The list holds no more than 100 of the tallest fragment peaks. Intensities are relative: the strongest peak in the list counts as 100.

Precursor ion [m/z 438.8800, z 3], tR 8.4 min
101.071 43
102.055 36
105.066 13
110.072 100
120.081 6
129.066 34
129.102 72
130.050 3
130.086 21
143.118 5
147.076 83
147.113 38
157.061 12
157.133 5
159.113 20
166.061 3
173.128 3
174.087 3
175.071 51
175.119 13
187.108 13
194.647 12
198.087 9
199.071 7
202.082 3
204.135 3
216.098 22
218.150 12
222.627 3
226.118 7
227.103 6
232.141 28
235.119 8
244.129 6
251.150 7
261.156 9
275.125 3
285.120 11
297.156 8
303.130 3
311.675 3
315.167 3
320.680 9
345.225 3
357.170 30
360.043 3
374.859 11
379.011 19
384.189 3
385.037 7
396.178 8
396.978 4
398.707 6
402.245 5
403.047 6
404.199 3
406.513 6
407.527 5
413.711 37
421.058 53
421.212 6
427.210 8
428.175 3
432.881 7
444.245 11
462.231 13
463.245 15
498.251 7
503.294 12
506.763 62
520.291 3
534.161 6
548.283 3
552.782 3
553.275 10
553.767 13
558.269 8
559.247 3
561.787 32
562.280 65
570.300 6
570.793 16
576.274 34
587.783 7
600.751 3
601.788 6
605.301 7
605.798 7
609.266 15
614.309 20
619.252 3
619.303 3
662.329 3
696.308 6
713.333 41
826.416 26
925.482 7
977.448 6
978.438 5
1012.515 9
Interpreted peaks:
147.113 → y1
261.156 → y2
462.231 → y4
175.071 → b2
303.130 → b3
129.102 → y1-H2O
130.086 → y1-NH3
244.129 → y2-NH3
157.061 → b2-H2O
285.120 → b3-H2O
147.076 → a2
101.071 → Q immonium
Candidate: SSQSVLYSSNNK picked at isotope +1 - favoured; SSQSVLYSSN(deam)NK - outside chance; SSQ(deam)SVLYSSNNK - outside chance
Organism: Homo sapiens; Measured neutral mass: 1313.618 Da (M+1 peak)

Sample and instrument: Sample organism: Homo sapiens. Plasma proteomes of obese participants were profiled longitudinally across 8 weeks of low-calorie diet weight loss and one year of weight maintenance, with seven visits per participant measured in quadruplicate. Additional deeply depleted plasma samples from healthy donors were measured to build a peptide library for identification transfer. Plasma diluted, SDC reduction/alkylation, trypsin/LysC digestion, StageTip cleanup on automated platform; EASY-nLC 1000, 40 cm C18 column, 45 min gradient, Q Exactive HF, positive mode, top15 DDA. Protease for the digest: trypsin. Spectra were acquired by HCD fragmentation.